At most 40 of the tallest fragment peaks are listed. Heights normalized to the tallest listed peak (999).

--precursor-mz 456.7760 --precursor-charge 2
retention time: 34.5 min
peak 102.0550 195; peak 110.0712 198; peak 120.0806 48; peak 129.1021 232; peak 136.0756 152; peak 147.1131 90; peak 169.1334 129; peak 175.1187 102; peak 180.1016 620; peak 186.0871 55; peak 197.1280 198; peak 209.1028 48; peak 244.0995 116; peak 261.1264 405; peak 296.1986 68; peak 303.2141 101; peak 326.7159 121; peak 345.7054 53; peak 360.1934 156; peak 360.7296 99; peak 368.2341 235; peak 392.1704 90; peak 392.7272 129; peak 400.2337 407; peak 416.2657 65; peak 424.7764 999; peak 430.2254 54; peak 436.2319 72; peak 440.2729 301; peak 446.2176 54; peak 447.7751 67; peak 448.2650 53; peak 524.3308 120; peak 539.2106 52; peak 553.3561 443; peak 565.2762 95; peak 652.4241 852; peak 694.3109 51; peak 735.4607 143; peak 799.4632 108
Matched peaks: 110.0712 (imm H), 129.1021 (y1-18), 147.1131 (y1), 197.1280 (b2-64), 261.1264 (b2), 296.1986 (b3-64), 303.2141 (y2), 326.7159 (y5^2+), 360.1934 (b3), 368.2341 (y6-64^2+), 400.2337 (y6^2+), 424.7764 (prec-64^2+), 440.2729 (y3), 447.7751 (prec-18^2+), 448.2650 (prec-17^2+), 553.3561 (y4), 652.4241 (y5), 735.4607 (y6-64), 799.4632 (y6)
Potential peptides:
  LM[Oxidation]VLHRK | very strong
PTMs: oxidation on M2 | Molecular formula: C40H73N13O9S | Intensity explained: 68% | Bonds covered: 6 of 6 | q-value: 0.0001 | Protein: S-adenosylmethionine:tRNA ribosyltransferase-isomerase (queA, A0A139LJ41) | Position in protein: 28-34 | Order not shown by the fragments: none

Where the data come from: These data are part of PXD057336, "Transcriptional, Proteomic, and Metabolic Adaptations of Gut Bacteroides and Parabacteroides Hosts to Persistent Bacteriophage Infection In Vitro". Cleavage enzyme: trypsin. Fragmentation: HCD; instrument: Orbitrap Exploris 480.